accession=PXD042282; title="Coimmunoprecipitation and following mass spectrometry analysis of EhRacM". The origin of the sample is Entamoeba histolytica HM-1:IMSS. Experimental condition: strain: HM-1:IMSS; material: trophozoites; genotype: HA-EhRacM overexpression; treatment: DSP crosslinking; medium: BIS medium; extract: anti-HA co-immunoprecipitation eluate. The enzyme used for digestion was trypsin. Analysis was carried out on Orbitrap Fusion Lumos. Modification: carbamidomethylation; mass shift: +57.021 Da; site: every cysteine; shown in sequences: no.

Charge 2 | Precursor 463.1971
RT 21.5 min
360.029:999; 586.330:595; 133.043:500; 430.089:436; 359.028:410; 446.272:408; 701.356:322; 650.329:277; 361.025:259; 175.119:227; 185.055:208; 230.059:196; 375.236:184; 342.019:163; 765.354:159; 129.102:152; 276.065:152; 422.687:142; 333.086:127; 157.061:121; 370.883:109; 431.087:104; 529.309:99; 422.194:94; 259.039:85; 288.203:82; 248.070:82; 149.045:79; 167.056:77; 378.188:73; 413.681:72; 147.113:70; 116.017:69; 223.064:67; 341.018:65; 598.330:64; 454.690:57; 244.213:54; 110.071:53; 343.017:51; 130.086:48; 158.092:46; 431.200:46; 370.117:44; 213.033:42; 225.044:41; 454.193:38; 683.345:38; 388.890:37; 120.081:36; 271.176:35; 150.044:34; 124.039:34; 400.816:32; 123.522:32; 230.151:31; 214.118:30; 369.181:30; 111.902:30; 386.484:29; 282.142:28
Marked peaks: {"133.043": "a1", "158.092": "y1-17", "175.119": "y1", "248.070": "a2", "271.176": "y2-17", "276.065": "b2", "288.203": "y2", "333.086": "b3", "375.236": "y3", "431.200": "p-64^2", "446.272": "y4", "454.193": "p-18^2", "529.309": "y5-64", "586.330": "y6-64", "650.329": "y6", "701.356": "y7-64", "765.354": "y7"}
Candidate: CDGM(ox)ASLR
Certainty: 0.99
Competing matches: none in contention
Modifications: oxidation on M4 | Chemical formula: C34H60N12O14S2 | Theoretical neutral mass: 924.3793 Da | Precursor mass error: +0.3 ppm | Explained intensity: 41% | Cleavages seen: 7 of 7 | Precursor neutral mass: 924.380 Da